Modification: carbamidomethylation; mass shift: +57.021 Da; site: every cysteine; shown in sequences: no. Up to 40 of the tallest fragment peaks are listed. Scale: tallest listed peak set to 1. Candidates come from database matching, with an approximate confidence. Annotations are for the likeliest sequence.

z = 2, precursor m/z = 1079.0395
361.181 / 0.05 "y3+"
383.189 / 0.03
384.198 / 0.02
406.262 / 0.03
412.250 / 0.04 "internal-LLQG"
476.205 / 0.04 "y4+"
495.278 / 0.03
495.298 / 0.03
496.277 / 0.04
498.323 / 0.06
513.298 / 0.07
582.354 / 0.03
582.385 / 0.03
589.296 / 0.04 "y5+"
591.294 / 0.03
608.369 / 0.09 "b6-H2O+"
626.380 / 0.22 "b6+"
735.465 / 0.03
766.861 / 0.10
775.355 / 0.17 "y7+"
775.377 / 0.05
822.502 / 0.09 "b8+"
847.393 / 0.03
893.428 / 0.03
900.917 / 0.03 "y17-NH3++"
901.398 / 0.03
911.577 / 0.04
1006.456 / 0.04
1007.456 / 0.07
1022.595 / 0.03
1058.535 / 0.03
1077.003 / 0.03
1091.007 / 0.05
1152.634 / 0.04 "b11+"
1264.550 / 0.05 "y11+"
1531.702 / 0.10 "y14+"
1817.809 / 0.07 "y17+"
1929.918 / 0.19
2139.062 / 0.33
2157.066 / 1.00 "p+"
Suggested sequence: ILLQGTPVAQMTEDAIDGER
Confidence in the match: 90%
Modifications: none | Monoisotopic mass: 2156.0783 Da | Error: -6.4 ppm | Share of listed intensity explained: 58% | Cleavages seen: 9 of 19 | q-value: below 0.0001 | Protein match: Complement C3 (C3, Q2UVX4) | Residues: 979-998 | Taxon: Bos taurus | Observed mass: 2156.064 Da | Order not shown by the fragments: Q4-T6, P7-V8, Q10-M11, T12-E13, D14-A15, G18-R20

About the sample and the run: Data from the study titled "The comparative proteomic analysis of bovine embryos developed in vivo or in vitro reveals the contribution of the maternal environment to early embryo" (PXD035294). The material is from Bos taurus. Recorded for this sample: material: pool of 4 embryos; time: 8-12 cell stage. Proteins were proteolysed with trypsin. MS instrument: timsTOF.